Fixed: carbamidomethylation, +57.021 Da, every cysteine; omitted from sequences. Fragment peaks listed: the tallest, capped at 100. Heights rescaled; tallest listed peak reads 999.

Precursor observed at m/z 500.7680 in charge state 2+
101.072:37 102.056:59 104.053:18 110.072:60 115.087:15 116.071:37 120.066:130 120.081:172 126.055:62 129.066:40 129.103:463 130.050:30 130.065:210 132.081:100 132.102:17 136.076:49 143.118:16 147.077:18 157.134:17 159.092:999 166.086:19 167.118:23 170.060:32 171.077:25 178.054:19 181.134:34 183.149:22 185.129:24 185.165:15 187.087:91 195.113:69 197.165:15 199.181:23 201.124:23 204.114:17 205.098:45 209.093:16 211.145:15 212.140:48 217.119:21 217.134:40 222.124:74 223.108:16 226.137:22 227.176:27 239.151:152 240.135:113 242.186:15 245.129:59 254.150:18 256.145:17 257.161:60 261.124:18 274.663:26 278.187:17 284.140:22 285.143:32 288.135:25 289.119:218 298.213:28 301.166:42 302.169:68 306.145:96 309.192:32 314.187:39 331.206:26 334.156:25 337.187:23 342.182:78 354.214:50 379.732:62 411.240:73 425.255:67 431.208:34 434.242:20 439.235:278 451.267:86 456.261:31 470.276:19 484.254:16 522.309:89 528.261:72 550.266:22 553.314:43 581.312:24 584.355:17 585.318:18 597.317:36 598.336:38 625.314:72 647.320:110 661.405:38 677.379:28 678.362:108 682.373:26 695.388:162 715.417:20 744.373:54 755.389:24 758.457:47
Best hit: KQPPPFWT
Assignment confidence: firm, 99%
Alternatives: n/a
Formula: C50H69N11O11 | Calculated monoisotopic mass: 999.5178 Da | Explained intensity: 52% | Cleavages seen: 6 of 7 | Measured neutral mass: 999.521 Da
Marked peaks: [(101.07, "imm(Q)"), (102.06, "y_1-H2O"), (120.07, "y_1"), (120.08, "imm(F)"), (159.09, "imm(W)"), (167.12, "int PP-CO"), (195.11, "int PP"), (217.13, "b_4-H2O++"), (226.14, "b_4++"), (239.15, "b_2-H2O"), (240.14, "b_2-NH3"), (245.13, "int PF"), (257.16, "b_2"), (274.66, "b_5++"), (288.14, "y_2-H2O"), (306.15, "y_2"), (334.16, "int FW"), (337.19, "b_3-NH3"), (342.18, "int PPF"), (354.21, "b_3"), (431.21, "int PFW"), (434.24, "b_4-NH3"), (439.24, "int PPPF"), (451.27, "b_4"), (528.26, "int PPFW"), (550.27, "y_4"), (625.31, "int PPPFW"), (647.32, "y_5"), (677.38, "b_6-H2O"), (678.36, "b_6-NH3"), (695.39, "b_6"), (744.37, "y_6")]

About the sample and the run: Material from Macrostomum lignano was analysed. Conditions of this sample: strain: DV1; material: tail tissue; extract: deglycosylated. The proteins had been digested by Lys-N. Setup: Q Exactive, HCD.